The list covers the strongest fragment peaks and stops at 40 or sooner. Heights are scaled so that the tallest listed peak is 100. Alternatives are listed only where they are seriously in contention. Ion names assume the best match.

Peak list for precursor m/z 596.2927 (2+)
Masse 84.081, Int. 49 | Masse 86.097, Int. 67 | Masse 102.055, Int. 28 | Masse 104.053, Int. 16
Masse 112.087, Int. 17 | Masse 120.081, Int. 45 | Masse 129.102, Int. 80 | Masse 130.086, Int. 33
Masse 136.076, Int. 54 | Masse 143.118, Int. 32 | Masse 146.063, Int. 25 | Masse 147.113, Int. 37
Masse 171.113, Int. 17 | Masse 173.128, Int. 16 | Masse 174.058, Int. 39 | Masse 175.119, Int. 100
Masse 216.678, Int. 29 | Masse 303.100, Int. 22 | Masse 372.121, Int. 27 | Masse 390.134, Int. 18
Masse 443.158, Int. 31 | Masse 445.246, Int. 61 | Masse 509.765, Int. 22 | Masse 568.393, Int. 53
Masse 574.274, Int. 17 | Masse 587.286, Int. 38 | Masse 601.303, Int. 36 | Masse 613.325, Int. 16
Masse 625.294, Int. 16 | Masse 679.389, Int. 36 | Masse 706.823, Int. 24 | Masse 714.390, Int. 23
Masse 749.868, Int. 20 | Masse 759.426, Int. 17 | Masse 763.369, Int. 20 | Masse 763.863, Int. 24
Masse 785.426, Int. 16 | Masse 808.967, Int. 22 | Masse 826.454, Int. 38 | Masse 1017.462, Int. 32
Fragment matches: 175.119 (y1+ +R) | 445.246 (y8++) | 509.765 (y9++ +E) | 174.058 (b1+ +[Acetyl]-M) | 303.100 (b2+ +E) | 390.134 (b3+ +S) | 1017.462 (b9+) | 601.303 (y5-NH3+) | 714.390 (y6-NH3+) | 785.426 (y7-NH3+) | 372.121 (b3-H2O+) | 443.158 (b4-H2O+) | 146.063 (a1+) | 587.286 (p-H2O++) | 86.097 (immonium L/I) | 102.055 (immonium E) | 104.053 (immonium M) | 112.087 (immonium R-NH3)
Rank 1: [Acetyl]-MESALTARDR
Assignment confidence: strong
Runners-up: n/a
Chemical formula: C47H82N16O18S; Explained intensity: 47%; Backbone bonds with an ion: 4 of 9; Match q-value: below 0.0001; Species: Mus musculus; Order taken from the database: A4-D9

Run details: The origin of the sample is Mus musculus. Protein cleavage by trypsin. The peptide ions were fragmented by HCD; the mass spectrometer was Q Exactive HF-X.